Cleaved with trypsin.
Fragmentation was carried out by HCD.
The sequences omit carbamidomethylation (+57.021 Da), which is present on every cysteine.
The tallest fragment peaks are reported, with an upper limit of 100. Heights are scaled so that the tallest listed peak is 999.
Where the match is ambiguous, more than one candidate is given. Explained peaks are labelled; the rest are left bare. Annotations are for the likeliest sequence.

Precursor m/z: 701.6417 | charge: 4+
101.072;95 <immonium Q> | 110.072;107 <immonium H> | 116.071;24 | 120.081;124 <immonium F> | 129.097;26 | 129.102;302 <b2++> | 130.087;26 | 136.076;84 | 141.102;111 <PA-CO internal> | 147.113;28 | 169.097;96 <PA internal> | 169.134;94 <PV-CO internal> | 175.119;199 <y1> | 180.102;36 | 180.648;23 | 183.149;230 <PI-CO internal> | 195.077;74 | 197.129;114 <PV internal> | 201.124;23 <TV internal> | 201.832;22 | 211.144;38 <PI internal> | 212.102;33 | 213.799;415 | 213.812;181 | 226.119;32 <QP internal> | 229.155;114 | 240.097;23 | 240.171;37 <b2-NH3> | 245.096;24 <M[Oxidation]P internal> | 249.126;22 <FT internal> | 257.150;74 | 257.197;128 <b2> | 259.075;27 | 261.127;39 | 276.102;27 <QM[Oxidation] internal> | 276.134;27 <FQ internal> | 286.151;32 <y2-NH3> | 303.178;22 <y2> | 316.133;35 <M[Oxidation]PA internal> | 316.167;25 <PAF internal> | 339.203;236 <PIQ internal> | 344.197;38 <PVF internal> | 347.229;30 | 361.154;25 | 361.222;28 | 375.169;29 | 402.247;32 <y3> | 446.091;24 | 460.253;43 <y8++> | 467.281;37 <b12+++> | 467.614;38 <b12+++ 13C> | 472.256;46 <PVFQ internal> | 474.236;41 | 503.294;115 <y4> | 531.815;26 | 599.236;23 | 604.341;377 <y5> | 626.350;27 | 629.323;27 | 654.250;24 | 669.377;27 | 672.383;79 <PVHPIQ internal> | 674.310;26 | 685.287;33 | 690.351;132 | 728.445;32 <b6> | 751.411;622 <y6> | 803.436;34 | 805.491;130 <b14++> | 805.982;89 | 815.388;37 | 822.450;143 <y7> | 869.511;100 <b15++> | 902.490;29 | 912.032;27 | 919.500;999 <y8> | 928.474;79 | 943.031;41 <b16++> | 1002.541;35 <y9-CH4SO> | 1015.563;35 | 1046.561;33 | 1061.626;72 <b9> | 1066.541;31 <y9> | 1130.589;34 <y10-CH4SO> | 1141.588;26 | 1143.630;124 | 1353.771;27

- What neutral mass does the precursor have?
  2802.538 Da, the result of (m/z minus 1.00728) times 4.

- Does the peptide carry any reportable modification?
  Yes; oxidation on M16.

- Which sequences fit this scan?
  KKPVFQPVHPIQPIQM[Oxidation]PAFTTVQR - 99%